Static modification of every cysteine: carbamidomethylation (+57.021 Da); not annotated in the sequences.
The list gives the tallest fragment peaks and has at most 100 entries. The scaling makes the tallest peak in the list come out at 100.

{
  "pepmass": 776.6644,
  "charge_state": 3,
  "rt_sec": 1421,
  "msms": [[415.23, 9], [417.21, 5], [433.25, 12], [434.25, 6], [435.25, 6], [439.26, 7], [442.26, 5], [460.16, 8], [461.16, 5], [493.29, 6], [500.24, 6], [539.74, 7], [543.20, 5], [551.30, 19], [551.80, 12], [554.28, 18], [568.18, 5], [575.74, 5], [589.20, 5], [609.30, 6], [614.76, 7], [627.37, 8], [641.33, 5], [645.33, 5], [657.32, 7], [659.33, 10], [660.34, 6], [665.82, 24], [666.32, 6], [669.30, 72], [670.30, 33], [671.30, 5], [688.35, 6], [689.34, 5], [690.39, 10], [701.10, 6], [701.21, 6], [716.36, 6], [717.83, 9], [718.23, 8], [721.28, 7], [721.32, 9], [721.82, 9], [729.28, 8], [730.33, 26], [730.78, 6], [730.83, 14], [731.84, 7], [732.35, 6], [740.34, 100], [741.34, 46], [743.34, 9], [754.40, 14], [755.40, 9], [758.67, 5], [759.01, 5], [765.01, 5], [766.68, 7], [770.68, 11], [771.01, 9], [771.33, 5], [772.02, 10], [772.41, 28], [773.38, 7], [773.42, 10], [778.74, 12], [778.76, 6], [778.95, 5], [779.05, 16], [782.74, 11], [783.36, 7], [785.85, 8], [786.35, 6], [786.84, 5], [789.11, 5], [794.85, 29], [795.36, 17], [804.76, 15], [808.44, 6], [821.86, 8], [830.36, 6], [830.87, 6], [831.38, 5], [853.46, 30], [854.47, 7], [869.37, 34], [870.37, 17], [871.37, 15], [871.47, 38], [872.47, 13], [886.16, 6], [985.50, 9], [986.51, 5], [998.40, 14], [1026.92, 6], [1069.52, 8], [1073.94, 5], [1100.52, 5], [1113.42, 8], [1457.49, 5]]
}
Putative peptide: EFRPELVNDDDEEADDTRY (prob. 99%)
Modifications: none
Elemental formula: C97H142N26O41
Calculated monoisotopic mass: 2326.9826 Da
Bond coverage: 14 of 18
Protein: Zinc finger CCCH domain-containing protein 15 (ZC3H15, Q8WU90)
Position in protein: 296-314
Taxon: Homo sapiens
Residues the ladder does not order: E1-R3, P4-E5, T17-R18
Peak assignments: 415.23 [b3-H2O], 433.25 [b3], 439.26 [y3], 493.29 [b8 2+], 554.28 [y4], 614.76 [y10 2+], 641.33 [b5-H2O], 659.33 [b5], 665.82 [b11 2+], 669.30 [y5], 670.30 [y5 isotope], 721.32 [b12-H2O 2+], 729.28 [y12 2+], 730.33 [b12 2+], 740.34 [y6], 741.34 [y6 isotope], 754.40 [b6-H2O], 770.68 [precursor-H2O 3+], 772.41 [b6], 773.38 [b6 isotope], 779.05 [y13 2+], 794.85 [b13 2+], 830.36 [b14 2+], 853.46 [b7-H2O], 869.37 [y7], 870.37 [y7 isotope], 871.47 [b7], 872.47 [b7 isotope], 985.50 [b8], 986.51 [b8 isotope], 998.40 [y8], 1073.94 [b18 2+], 1100.52 [b9], 1113.42 [y9], 1457.49 [y12]

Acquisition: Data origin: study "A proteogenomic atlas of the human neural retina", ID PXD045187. Material from Homo sapiens was analysed. Proteogenomic atlas of the healthy human neural retina, combining long-read RNA sequencing, whole-genome sequencing and shotgun proteomics to find novel transcript and protein isoforms. Neural retina from three donors without visual impairment was digested with several proteases to maximise coverage and searched against a custom database of predicted novel open reading frames. Sample details: material: neural retina; clinical group: healthy (no visual impairment). The digest was prepared with chymotrypsin. Acquired on timsTOF Pro 2. Expect fragment mass errors of up to 0.5 m/z.